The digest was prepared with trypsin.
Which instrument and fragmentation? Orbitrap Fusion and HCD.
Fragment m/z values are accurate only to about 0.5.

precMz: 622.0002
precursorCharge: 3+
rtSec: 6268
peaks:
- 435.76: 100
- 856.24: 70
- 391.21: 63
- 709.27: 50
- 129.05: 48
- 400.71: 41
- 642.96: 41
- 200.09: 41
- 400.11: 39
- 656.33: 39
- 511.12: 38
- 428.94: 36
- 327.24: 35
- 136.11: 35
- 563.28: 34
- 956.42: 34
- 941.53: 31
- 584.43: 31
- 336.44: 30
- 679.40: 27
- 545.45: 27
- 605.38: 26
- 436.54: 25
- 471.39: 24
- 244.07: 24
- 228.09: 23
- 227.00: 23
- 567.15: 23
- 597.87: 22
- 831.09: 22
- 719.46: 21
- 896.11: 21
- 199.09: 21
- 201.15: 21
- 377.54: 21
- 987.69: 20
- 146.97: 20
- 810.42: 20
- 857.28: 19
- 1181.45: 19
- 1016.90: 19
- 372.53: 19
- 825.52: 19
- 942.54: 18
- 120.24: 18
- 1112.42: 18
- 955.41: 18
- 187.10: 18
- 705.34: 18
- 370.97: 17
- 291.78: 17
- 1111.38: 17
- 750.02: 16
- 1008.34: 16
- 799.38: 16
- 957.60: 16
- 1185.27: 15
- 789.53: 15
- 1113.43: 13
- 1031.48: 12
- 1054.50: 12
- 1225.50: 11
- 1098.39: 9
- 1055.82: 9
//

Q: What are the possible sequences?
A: NLVSPELGVVFFNTAEK, 0.99

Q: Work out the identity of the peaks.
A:
  129.05 y1-H2O+
  146.97 y1+
  200.09 a2+
  228.09 b2+
  327.24 b3+
  428.94 y7++
  511.12 b5+
  642.96 b12-H2O++
  709.27 y6+
  810.42 b8+
  856.24 y7+
  857.28 y7+ M+1
  955.41 y8+
  1008.34 b10+
  1054.50 y9+
  1111.38 y10+

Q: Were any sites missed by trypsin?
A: It has none.

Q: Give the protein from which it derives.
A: Microtubule-associated protein 1S (LOC108713401, A0A1L8HXF7), residues 324 to 340; it is shared, with other genes numbering 1.